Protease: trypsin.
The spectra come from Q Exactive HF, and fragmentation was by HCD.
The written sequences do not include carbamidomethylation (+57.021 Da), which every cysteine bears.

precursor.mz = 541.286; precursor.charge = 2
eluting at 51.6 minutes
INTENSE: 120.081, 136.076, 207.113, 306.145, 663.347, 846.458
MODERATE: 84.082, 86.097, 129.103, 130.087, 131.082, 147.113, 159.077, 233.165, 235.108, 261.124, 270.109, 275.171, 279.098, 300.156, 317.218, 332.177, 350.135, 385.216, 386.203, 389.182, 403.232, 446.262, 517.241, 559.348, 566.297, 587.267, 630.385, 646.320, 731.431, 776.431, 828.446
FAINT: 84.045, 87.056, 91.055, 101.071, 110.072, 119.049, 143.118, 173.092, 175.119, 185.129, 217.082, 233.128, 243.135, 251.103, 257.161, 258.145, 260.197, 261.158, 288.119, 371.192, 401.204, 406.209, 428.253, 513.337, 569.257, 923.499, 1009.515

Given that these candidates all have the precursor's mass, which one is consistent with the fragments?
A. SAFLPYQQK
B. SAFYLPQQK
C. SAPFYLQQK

SAFLPYQQK, choice A.

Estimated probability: 0.99
Matched peaks:
84.045	imm. Q-NH3
84.082	imm. K-NH3
86.097	imm. L/I
101.071	imm. Q
120.081	imm. F
129.103	y1-H2O
130.087	y1-NH3
131.082	a2
136.076	imm. Y
147.113	y1
159.077	b2
233.128	int. PY-CO
233.165	int. FL-CO
257.161	y2-H2O
258.145	y2-NH3
261.124	int. PY
261.158	int. FL
275.171	y2
306.145	b3
332.177	y5++
386.203	y3-NH3
389.182	int. PYQ
403.232	y3
517.241	int. PYQQ
566.297	y4
646.320	y5-NH3
663.347	y5
776.431	y6
923.499	y7